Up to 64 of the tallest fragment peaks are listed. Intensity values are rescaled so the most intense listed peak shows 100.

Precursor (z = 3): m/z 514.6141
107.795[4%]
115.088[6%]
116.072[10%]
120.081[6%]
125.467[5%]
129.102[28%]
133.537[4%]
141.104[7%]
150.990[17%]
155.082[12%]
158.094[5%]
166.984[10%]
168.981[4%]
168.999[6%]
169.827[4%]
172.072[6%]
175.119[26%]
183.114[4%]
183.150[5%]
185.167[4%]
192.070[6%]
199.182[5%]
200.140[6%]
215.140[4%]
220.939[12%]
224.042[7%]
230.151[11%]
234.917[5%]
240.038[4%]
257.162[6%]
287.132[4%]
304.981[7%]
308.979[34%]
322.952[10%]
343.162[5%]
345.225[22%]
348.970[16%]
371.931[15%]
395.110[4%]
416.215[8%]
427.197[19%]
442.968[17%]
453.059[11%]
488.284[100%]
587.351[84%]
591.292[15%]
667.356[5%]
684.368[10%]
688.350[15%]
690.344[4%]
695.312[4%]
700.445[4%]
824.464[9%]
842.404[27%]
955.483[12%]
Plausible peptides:
1) TKGEPGTGNIVE[Methyl]AVR, probability 90%
PTMs: methylation on E12
Chemical formula: C65H112N20O23
Mass error: -0.3 ppm
Intensity explained: 50%
Bonds covered: 7 of 14
From protein: Pyridoxal 5'-phosphate synthase subunit PdxS (pdxS, P37527)
Peak labels: [(155.082, "int PG"), (158.094, "y1-NH3"), (172.072, "int GN"), (175.119, "y1"), (230.151, "b2"), (257.162, "y2-NH3"), (345.225, "y3"), (416.215, "b4"), (427.197, "int PGTGN"), (488.284, "y4"), (587.351, "y5"), (684.368, "b14^2+"), (700.445, "y6"), (842.404, "b9"), (955.483, "b10")]

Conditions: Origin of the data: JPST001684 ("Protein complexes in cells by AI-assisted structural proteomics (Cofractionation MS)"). The material is from Bacillus subtilis subsp. subtilis str. 168. Sample conditions: strain: 168. Cleaved with trypsin. The mass spectrometer used for acquisition was Q Exactive.